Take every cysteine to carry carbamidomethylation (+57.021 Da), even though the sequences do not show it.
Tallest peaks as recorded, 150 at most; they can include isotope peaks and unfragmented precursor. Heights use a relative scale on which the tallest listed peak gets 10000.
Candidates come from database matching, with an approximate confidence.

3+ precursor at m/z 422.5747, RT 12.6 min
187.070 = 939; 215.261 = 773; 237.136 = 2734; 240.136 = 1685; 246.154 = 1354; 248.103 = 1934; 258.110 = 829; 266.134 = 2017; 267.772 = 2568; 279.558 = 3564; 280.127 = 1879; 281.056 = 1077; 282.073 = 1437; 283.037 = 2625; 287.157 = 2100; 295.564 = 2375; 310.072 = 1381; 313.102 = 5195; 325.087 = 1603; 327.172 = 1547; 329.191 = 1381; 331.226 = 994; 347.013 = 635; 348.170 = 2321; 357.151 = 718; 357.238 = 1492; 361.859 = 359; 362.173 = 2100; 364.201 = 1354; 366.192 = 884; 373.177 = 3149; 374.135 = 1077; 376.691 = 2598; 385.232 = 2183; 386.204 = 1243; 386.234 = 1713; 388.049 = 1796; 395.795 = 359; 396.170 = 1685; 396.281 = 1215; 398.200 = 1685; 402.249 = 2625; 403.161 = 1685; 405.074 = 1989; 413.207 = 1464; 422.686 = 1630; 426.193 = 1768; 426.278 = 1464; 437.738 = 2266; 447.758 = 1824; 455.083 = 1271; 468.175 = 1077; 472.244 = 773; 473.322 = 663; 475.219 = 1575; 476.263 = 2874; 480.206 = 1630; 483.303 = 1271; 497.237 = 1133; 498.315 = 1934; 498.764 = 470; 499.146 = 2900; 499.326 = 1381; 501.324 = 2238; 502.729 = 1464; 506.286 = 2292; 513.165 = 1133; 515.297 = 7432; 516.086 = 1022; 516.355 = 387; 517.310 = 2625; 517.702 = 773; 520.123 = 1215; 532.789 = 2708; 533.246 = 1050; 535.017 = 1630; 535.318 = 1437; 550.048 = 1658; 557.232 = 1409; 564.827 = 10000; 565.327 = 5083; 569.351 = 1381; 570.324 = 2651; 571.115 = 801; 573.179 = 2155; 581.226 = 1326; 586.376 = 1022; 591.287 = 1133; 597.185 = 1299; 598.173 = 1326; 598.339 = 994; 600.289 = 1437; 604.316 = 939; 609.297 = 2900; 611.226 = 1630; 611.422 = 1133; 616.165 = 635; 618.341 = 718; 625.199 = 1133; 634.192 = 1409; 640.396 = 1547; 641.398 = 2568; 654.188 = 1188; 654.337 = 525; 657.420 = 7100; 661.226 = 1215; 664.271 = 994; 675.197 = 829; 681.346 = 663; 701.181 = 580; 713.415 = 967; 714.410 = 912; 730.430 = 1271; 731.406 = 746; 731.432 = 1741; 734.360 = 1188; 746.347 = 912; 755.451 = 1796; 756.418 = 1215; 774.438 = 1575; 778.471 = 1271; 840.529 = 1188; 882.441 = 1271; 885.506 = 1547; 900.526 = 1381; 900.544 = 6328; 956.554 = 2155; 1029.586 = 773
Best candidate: HVEKDAALARR
Estimated probability: 99%
Monoisotopic mass: 1264.7000 Da
Mass error: +1.8 ppm
Bonds covered: 7 of 10
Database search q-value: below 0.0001
Source protein: Chaperone protein ClpB (clpB, Q9A9T4)
Protein positions: 322-332
Ion assignments: 237.14 b2, 258.11 internal-DAA, 331.23 y2, 348.17 b3-18, 373.18 internal-EKD, 385.23 y3-17, 386.20 internal-KDAA, 402.25 y3, 472.24 internal-VEKD, 476.26 b4-18, 498.32 y4-17, 506.29 y9-18^2, 515.30 y9^2, 564.83 y10^2, 565.33 y10^2+i, 569.35 y5-17, 586.38 y5, 591.29 b5-18, 609.30 b5, 640.40 y6-17, 657.42 y6, 734.36 b7-17, 900.54 y8, 1029.59 y9

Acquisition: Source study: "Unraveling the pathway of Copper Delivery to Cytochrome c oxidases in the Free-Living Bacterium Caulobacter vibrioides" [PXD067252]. Organism(s): Caulobacter vibrioides NA1000. Recorded for this sample: strain: NA1000; material: whole cells. The enzyme used for digestion was trypsin. The peptides were measured on timsTOF Pro.